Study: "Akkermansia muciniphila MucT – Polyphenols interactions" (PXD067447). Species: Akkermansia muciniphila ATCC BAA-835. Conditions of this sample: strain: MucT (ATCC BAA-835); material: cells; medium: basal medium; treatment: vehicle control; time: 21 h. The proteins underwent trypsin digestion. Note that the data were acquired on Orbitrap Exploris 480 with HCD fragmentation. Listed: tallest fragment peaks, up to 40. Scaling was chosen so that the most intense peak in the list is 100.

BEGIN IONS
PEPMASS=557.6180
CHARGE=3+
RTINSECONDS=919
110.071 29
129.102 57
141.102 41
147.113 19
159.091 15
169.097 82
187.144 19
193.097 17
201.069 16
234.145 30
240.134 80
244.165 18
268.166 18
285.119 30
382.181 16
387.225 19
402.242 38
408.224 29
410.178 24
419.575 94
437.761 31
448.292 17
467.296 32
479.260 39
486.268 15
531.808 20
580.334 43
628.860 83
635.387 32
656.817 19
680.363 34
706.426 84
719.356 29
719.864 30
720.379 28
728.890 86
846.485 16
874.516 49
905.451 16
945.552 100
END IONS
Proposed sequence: ELRDKFFKEEDSK
Confidence: low, 60%
Peak identities: [(129.102, "y1-18"), (147.113, "y1"), (234.145, "y2"), (719.356, "b11^2"), (719.864, "b11^2 iso1")]